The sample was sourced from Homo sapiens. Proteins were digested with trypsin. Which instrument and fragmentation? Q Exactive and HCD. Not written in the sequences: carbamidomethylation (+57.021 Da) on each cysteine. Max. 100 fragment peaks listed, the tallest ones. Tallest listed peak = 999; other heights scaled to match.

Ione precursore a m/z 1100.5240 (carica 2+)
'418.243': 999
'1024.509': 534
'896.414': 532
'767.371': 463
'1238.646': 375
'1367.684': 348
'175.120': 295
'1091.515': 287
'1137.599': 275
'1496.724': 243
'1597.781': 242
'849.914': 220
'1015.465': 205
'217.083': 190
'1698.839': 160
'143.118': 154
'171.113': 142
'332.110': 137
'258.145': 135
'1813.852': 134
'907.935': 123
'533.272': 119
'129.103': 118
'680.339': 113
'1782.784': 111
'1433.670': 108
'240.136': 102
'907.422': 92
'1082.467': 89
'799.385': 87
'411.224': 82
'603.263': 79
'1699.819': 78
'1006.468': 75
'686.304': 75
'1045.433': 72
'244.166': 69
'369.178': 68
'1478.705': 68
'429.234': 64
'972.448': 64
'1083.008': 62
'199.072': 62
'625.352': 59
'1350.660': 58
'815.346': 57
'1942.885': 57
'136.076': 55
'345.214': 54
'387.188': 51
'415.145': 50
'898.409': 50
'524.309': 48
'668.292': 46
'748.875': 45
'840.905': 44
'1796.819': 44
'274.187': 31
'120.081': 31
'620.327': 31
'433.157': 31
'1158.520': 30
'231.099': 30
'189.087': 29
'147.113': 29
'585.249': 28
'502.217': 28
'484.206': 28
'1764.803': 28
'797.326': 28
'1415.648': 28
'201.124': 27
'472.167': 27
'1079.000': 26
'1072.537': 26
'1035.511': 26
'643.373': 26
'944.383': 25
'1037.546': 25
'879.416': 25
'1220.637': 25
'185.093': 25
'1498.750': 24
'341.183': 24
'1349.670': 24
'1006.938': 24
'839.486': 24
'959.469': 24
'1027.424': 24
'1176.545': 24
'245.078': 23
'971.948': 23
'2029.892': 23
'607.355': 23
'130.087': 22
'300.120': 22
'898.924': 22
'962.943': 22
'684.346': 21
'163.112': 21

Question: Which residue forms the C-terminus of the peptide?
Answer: Residue: arginine (R).

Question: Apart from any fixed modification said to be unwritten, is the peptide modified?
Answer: No.

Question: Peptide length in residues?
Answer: The peptide is 20 residues long.

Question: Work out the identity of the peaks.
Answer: 175.12 = y1, 274.19 = y2, 418.24 = y4, 533.27 = y5, 680.34 = y6, 767.37 = y7, 896.41 = y8, 1024.51 = y9, 1137.60 = y10, 1238.65 = y11, 1367.68 = y12, 684.35 = y12++, 1496.72 = y13, 748.88 = y13++, 1597.78 = y14, 799.39 = y14++, 1698.84 = y15, 849.91 = y15++, 1813.85 = y16, 907.42 = y16++, 1942.89 = y17, 971.95 = y17++, 1015.47 = y18++, 171.11 = b2, 258.15 = b3, 387.19 = b4, 502.22 = b5, 603.26 = b6, 1176.55 = b11, 1433.67 = b13, 1782.78 = b16, 1220.64 = y11-H2O, 1349.67 = y12-H2O, 1350.66 = y12-NH3, 1478.71 = y13-H2O, 840.91 = y15-H2O++, 1796.82 = y16-NH3, 898.92 = y16-NH3++, 962.94 = y17-H2O++, 1006.47 = y18-H2O++, 240.14 = b3-H2O, 369.18 = b4-H2O, 484.21 = b5-H2O, 585.25 = b6-H2O, 686.30 = b7-H2O, 815.35 = b8-H2O, 944.38 = b9-H2O, 1045.43 = b10-H2O, 1158.52 = b11-H2O, 1415.65 = b13-H2O, 1764.80 = b16-H2O, 143.12 = a2, 1091.52 = precursor-H2O++, 189.09 = internal SE-CO, 199.07 = internal SE-H2O, 201.12 = internal LS, 217.08 = internal SE, 231.10 = internal TE, 245.08 = internal ED, 332.11 = internal SED, 433.16 = internal SEDT, 120.08 = F immonium

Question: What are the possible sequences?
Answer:
1. GLSEDTTEETLKESFDGSVR [confident]

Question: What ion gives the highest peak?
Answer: Peak at m/z 418.243, assigned y4: the last 4 residues (GSVR), charge 1+.

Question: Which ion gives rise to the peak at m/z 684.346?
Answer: m/z 684.346 is assigned as y12++, that is, the last 12 residues (ETLKESFDGSVR), charge 2+.

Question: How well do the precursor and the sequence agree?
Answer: Taking 1100.5162 as the calculated m/z, the error equals +7.1 ppm.

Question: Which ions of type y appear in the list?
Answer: y1, y2, y4, y5, y6, y7, y8, y9, y10, y11, y12, y13, y14, y15, y16, y17 and y18.